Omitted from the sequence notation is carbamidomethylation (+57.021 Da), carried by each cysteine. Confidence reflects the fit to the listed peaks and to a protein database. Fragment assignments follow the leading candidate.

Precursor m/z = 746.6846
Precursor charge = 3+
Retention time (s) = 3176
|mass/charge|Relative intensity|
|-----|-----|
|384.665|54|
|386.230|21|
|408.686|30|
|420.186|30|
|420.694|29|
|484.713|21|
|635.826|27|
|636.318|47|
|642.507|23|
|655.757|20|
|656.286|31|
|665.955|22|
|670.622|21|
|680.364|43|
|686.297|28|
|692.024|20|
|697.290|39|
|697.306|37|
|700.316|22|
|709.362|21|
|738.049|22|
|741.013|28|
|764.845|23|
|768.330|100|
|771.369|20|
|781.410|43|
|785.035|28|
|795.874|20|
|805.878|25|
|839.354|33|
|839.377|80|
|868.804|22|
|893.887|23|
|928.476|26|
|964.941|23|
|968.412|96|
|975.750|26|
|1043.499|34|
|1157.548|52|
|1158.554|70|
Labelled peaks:
384.665 → b7 2+
420.186 → b8 2+
484.713 → b9 2+
635.826 → y10 2+
680.364 → y5
697.290 → b6
741.013 → precursor-NH3 3+
768.330 → b7
771.369 → y13 2+
781.410 → y6
839.377 → b8
928.476 → y7
964.941 → b17 2+
968.412 → b9
1043.499 → y8
1157.548 → y9
1158.554 → y9 iso1
Ranked matches:
1. HEVMAEAAELNDFTEQLYK	99%
Modified residues: none
Molecular formula: C98H148N24O34S
Calculated mass: 2237.0310 Da
Precursor mass error: +0.4 ppm
Bonds covered: 10 of 18
Source protein: Serine--tRNA ligase (NEF87_002830, A0ABY6HSQ2)
Precursor neutral mass: 2237.032 Da
Order not shown by the fragments: H1-E6, E15-L17, Y18-K19

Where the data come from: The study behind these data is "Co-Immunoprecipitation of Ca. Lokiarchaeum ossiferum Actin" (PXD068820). Sample from Candidatus Lokiarchaeum ossiferum. Sample details: material: formaldehyde-crosslinked cell lysate; treatment: anti-Lokiactin antibody pull-down; extract: immunoprecipitation, on-bead digest. The enzyme used for digestion was trypsin. Spectrometer: timsTOF HT.